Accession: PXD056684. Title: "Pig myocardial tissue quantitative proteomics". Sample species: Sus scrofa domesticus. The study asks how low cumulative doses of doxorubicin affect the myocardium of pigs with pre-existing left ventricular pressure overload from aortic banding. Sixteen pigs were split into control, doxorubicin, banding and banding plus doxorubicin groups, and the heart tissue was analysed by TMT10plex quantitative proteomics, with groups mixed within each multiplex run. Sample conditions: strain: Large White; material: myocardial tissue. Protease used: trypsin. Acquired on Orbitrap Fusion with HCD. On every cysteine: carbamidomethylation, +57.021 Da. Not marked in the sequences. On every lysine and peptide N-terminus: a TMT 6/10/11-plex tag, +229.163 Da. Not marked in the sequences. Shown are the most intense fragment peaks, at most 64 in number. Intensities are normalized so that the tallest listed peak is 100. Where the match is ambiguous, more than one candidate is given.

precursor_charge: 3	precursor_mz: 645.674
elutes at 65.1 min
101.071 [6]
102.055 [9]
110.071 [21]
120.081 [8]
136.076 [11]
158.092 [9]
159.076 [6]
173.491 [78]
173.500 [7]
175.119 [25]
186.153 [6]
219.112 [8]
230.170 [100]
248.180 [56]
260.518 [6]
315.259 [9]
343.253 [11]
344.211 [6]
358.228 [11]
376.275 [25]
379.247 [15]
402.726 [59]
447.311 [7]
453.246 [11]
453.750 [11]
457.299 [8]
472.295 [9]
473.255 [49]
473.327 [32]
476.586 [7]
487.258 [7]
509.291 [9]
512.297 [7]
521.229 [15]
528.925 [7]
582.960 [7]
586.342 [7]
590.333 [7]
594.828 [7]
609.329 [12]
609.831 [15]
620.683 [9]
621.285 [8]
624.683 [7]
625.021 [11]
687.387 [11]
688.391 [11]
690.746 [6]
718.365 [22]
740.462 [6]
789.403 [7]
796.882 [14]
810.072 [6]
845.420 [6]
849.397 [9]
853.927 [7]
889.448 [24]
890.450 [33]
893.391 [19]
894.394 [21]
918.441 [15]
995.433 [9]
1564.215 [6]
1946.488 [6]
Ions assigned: y1 at 376.275; y2 at 473.327; y4++ at 379.247; y6++ at 509.291; y8++ at 609.329; y11++ at 796.882; b1 at 343.253; b2 at 472.295; b4 at 718.365; b5 at 789.403; b6 at 918.441; y4-NH3 at 740.462; a1 at 315.259; a6 at 890.450; immonium Q at 101.071; immonium E at 102.055; cleaved tag at 230.170; y8++ M+1 at 609.831
ID: IEMDAEMEQRPK - secure, 99%
Explained intensity: 35%
Bond coverage: 8 of 11
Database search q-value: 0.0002
Residues whose order the peaks leave open: M3-D4, M7-E8, Q9-R10